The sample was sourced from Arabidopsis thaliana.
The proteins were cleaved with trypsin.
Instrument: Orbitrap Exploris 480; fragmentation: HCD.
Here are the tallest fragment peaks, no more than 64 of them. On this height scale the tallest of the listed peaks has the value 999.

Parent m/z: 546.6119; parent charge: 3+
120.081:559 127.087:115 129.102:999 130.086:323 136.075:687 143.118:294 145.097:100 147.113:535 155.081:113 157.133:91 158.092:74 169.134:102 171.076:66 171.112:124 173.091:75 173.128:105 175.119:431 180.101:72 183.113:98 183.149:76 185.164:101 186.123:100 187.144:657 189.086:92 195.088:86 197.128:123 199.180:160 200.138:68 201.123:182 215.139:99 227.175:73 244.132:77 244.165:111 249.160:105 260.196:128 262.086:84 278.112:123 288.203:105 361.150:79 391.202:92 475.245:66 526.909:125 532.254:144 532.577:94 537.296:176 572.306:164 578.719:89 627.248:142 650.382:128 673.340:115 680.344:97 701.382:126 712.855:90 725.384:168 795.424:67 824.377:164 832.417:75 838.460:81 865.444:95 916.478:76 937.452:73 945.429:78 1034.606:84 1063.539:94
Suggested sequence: TLM[+15.9949]NVFDKTPNVDK
Chance of being right: 99%
Other contenders: none in contention
Elemental formula: C71H116N18O24S
Precursor error: +0.5 ppm
Intensity explained: 39%
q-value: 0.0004
Neutral mass: 1636.814 Da
Labelled peaks: 120.081 [imm. F], 129.102 [y_1-18], 130.086 [y_1-17], 147.113 [y_1], 187.144 [a_2], 197.128 [b_2-18], 215.139 [b_2], 244.132 [y_2-18], 361.150 [int. M[+15.9949]NV], 475.245 [y_4], 572.306 [y_5], 673.340 [y_6], 680.344 [b_12-17^2], 916.478 [y_8], 1063.539 [y_9]